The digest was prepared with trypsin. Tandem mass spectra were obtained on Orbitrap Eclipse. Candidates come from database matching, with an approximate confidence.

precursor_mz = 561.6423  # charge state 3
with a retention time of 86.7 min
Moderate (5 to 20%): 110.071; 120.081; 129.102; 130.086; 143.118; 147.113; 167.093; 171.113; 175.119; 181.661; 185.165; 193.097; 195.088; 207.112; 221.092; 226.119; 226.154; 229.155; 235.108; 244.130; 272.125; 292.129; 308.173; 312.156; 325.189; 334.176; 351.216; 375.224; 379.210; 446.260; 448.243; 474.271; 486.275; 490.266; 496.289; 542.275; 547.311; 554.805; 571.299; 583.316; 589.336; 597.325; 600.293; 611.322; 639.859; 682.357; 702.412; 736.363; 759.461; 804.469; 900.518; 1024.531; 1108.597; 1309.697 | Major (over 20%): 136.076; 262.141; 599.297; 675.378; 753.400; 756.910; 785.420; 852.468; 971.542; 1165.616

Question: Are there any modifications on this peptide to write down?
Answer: No, there is none to report.

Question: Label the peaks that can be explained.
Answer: 147.113: y1 | 262.141: y2 | 375.224: y3 | 446.260: y4 | 547.311: y5 | 759.461: y7 | 971.542: y9 | 486.275: y9++ | 1108.597: y10 | 554.805: y10++ | 1165.616: y11 | 583.316: y11++ | 639.859: y12++ | 675.378: y13++ | 756.910: y14++ | 785.420: y15++ | 171.113: b2 | 334.176: b3 | 129.102: y1-H2O | 130.086: y1-NH3 | 244.130: y2-H2O | 143.118: a2 | 167.093: GH-CO internal | 193.097: GY-CO internal | 195.088: GH internal | 207.112: YA-CO internal | 221.092: GY internal | 235.108: YA internal | 292.129: GYA internal | 308.173: IGH internal | 312.156: PDV internal | 379.210: AIGH internal | 597.325: PDVITA internal | 110.071: imm H | 136.076: imm Y

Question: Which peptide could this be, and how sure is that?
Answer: IGYAIGHPDVITALDK
Probability correct: 99%
Other candidates: none found
Another precursor seems to contribute: DGVVAAMLYGK (2+, m/z 562.29): 272.125: b3 | 611.322: y5 | 682.357: y6 | 753.400: y7 | 852.468: y8